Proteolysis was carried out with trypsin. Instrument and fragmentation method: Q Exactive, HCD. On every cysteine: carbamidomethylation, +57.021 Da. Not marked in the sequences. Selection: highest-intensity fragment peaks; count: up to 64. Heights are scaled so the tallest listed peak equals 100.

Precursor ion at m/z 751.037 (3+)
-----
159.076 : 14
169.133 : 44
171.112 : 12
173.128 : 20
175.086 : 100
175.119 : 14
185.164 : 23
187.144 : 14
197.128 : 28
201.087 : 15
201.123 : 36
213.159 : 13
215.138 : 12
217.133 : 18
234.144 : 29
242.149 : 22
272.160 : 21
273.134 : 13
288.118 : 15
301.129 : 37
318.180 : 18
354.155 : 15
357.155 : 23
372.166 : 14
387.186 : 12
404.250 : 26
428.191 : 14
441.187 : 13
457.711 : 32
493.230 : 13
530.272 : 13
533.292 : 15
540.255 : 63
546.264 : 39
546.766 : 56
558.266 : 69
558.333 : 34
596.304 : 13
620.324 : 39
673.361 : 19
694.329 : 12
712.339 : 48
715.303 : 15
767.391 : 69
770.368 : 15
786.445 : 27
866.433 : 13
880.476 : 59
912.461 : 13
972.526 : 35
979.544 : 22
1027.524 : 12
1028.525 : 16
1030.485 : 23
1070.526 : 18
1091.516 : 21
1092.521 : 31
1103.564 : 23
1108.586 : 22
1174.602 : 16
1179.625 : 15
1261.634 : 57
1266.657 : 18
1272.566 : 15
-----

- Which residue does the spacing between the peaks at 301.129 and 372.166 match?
  Measured gap 71.037 versus residue mass 71.037: a match to alanine (A).

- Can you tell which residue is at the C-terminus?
  Lysine (K).

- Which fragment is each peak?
  234.144: y2
404.250: y4
533.292: y5
620.324: y6
767.391: y7
880.476: y8
979.544: y9
1108.586: y10
1179.625: y11
1266.657: y12
301.129: b2
372.166: b3
558.266: b5
712.339: b7
457.711: b8²⁺
493.230: b9²⁺
1272.566: b12
354.155: b3-H2O
441.187: b4-H2O
540.255: b5-H2O
694.329: b7-H2O
273.134: a2
530.272: a5
288.118: internal-SAE
357.155: internal-PGW(ox)
387.186: internal-SAEV
428.191: internal-PGW(ox)A

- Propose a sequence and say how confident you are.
  1) HYASVPGW(ox)ASAEVIFSEGLSK - fairly high, 90%

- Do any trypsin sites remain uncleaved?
  No missed cleavages.

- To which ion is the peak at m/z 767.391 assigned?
  The peak at m/z 767.391 belongs to y7, i.e. the last 7 residues (FSEGLSK), charge 1+.

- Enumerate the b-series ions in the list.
  b2, b3, b5, b7, b8, b9 and b12.